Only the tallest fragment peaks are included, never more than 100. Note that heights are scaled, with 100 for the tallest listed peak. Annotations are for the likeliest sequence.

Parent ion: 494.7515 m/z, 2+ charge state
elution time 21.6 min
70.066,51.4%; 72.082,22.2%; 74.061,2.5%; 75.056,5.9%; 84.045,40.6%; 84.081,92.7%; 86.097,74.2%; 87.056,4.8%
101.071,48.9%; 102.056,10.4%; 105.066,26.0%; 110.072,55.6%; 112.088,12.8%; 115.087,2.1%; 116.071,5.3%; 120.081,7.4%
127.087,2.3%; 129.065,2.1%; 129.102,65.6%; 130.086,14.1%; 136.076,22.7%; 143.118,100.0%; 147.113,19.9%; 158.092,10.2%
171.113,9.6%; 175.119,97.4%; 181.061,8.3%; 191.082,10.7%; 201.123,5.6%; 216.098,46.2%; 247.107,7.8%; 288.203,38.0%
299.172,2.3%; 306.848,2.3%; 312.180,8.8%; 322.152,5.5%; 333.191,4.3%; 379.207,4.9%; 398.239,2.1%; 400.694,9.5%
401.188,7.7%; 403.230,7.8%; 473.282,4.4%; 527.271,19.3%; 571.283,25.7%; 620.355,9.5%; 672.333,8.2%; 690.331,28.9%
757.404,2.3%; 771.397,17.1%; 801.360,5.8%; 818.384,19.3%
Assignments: 175.119 y1+ +R; 312.180 y2+ +H; 527.271 y4+ +NT; 690.331 y5+ +Y; 818.384 y6+ +Q; 171.113 b2+ +GI; 299.172 b3+ +Q; 158.092 y1-NH3+; 672.333 y5-H2O+; 801.360 y6-NH3+; 400.694 y6-H2O++; 401.188 y6-NH3++; 143.118 a2+; 216.098 internal NT; 74.061 immonium T; 84.045 immonium Q-NH3; 86.097 immonium L/I; 87.056 immonium N; 101.071 immonium Q; 110.072 immonium H; 112.088 immonium R-NH3; 136.076 immonium Y
Candidate sequences:
1. GIQYNTHR, secure, 98%
Modifications: none
Molecular formula: C42H65N15O13
Theoretical neutral mass: 987.4886 Da
Share of listed intensity explained: 57%
Bonds covered: 5 of 7
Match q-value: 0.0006
Neutral mass: 987.488 Da
Residues the ladder does not order: G1-I2, N5-T6

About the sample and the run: Derived from Arabidopsis thaliana. Experimental condition: strain: Col-0; material: roots; treatment: naphthyl acetic acid; dose: 5 µM; time: 3 days after treatment (17 days growth); medium: 0.3x Murashige and Skoog, 1% sucrose, liquid; extract: anti-GFP co-immunoprecipitation of crosslinked microsomes. Digested with trypsin. Measurements were performed with Q Exactive as the instrument.